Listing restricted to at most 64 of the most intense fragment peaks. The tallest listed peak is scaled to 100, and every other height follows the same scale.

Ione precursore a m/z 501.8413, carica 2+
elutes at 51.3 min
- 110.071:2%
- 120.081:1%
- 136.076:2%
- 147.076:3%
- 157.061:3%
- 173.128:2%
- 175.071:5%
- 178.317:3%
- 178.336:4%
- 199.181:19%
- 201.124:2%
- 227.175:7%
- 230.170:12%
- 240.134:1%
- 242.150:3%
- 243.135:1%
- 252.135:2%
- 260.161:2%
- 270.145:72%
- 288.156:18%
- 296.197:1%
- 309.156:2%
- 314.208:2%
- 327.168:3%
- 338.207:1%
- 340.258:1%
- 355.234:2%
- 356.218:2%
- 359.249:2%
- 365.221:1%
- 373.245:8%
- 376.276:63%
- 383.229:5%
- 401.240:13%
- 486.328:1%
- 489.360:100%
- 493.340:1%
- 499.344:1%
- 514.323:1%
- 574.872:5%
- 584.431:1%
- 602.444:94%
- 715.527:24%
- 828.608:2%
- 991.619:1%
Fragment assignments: 376.276 (y1) | 489.360 (y2) | 602.444 (y3) | 715.527 (y4) | 828.608 (y5) | 175.071 (b2) | 288.156 (b3) | 401.240 (b4) | 514.323 (b5) | 359.249 (y1-NH3) | 584.431 (y3-H2O) | 157.061 (b2-H2O) | 270.145 (b3-H2O) | 383.229 (b4-H2O) | 147.076 (a2) | 260.161 (a3) | 373.245 (a4) | 486.328 (a5) | 173.128 (internal SI-CO) | 199.181 (internal IL-CO) | 201.124 (internal SI) | 227.175 (internal IL) | 296.197 (internal SIL-H2O) | 314.208 (internal SIL) | 340.258 (internal ILI) | 230.170 (intact tag)
Best match: SSILIIK[TMT6plex], probability 85% / SSLIILK[TMT6plex], probability 5% / SSLIIIK[TMT6plex], probability 5%
Modified residues: a TMT 6/10/11-plex tag on K7 | Theoretical neutral mass: 1001.6688 Da | Share of listed intensity explained: 92% | Residues the ladder does not order: none

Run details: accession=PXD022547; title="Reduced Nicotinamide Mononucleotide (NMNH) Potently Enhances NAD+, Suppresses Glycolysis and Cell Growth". Taxon: Homo sapiens. Digestion enzyme: trypsin. Fragment spectra were generated by HCD and measured on Orbitrap Fusion Lumos.